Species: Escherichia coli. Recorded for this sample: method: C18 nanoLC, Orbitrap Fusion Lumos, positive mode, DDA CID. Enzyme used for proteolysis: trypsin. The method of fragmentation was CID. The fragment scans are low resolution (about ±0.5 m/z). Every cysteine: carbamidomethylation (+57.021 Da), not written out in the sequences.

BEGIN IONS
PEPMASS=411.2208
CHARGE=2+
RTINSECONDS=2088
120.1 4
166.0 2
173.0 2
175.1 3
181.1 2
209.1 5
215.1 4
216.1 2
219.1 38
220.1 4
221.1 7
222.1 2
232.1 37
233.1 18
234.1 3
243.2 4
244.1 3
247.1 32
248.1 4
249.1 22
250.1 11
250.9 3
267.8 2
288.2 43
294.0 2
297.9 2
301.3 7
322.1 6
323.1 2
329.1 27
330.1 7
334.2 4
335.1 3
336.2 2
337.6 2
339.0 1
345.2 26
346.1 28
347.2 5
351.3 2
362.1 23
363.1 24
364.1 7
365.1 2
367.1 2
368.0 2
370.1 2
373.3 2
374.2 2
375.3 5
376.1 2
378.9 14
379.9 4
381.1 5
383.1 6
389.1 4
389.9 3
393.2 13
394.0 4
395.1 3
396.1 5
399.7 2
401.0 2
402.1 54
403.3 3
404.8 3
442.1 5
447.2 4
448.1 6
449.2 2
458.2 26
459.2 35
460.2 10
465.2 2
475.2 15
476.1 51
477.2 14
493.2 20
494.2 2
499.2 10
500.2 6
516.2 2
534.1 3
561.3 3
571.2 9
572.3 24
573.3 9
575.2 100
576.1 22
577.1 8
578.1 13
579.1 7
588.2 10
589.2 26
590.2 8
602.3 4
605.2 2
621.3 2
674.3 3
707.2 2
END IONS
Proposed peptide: FVVM[+15.9949]PGR (98%)
Mods: oxidation on M4; Chemical formula: C37H60N10O9S; Monoisotopic mass: 820.4265 Da; Precursor mass error: +0.6 ppm; Bond coverage: 6 of 6; Protein's organism: Escherichia coli; Neutral mass: 820.427 Da
Fragment matches: 175.1 -> y1 | 232.1 -> y2 | 329.1 -> y3 | 476.1 -> y4 | 575.2 -> y5 | 288.2 -> y5++ | 674.3 -> y6 | 247.1 -> b2 | 346.1 -> b3 | 493.2 -> b4 | 215.1 -> y2-NH3 | 458.2 -> y4-H2O | 475.2 -> b4-H2O | 572.3 -> b5-H2O | 219.1 -> a2 | 402.1 -> precursor-H2O++ | 477.2 -> y4 isotope | 494.2 -> b4 isotope | 573.3 -> b5-H2O isotope | 576.1 -> y5 isotope